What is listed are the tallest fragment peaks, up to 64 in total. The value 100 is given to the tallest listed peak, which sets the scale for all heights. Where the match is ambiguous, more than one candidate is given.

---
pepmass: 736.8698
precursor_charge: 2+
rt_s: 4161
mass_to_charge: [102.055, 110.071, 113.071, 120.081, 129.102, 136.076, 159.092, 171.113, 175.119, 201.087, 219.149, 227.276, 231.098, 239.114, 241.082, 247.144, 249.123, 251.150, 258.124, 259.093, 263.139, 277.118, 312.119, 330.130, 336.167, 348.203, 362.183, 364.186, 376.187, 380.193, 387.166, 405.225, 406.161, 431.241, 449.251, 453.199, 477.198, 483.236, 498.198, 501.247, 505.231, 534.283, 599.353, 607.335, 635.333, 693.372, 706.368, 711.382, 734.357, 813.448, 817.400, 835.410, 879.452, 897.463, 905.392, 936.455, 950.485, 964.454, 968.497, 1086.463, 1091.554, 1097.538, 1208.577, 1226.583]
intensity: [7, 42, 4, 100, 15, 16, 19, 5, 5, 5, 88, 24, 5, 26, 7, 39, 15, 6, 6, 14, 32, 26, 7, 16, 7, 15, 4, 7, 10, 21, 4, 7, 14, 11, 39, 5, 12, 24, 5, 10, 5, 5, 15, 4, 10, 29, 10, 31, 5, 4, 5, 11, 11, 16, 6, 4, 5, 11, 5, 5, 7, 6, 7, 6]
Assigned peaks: 263.14 [y2 +PF] | 364.19 [y3 +T] | 501.25 [y4 +H] | 711.38 [y6 +PL] | 897.46 [y7 +W] | 968.50 [y8 +A] | 1097.54 [y9 +E] | 1226.58 [y10 +E] | 247.14 [b2 +VF] | 376.19 [b3 +E] | 505.23 [b4 +E] | 483.24 [y4-H2O] | 693.37 [y6-H2O] | 879.45 [y7-H2O] | 950.49 [y8-H2O] | 1208.58 [y10-H2O] | 219.15 [a2] | 201.09 [internal-EA] | 231.10 [internal-EE-CO] | 239.11 [internal-HT] | 241.08 [internal-EE-H2O] | 249.12 [internal-FE-CO] | 251.15 [internal-LH] | 258.12 [internal-AW] | 259.09 [internal-EE] | 277.12 [internal-FE] | 312.12 [internal-EEA-H2O] | 330.13 [internal-EEA] | 336.17 [internal-HTP] | 348.20 [internal-PLH] | 387.17 [internal-EAW] | 406.16 [internal-FEE] | 449.25 [internal-PLHT] | 477.20 [internal-FEEA] | 534.28 [internal-WPLH] | 102.06 [imm(E)] | 110.07 [imm(H)] | 120.08 [imm(F)] | 159.09 [imm(W)]
Peptide call: VFEEAWPLHTPF (prob. 90%)
Modified residues: none
Formula: C73H97N15O18
Calculated monoisotopic mass: 1471.7136 Da
Precursor error: +7.8 ppm
Share of listed intensity explained: 77%
Bond coverage: 8 of 11
Precursor neutral mass: 1471.725 Da
Order not shown by the fragments: V1-F2, P7-L8, P11-F12

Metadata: Proteins were cut into peptides with trypsin. The data were collected using HCD fragmentation.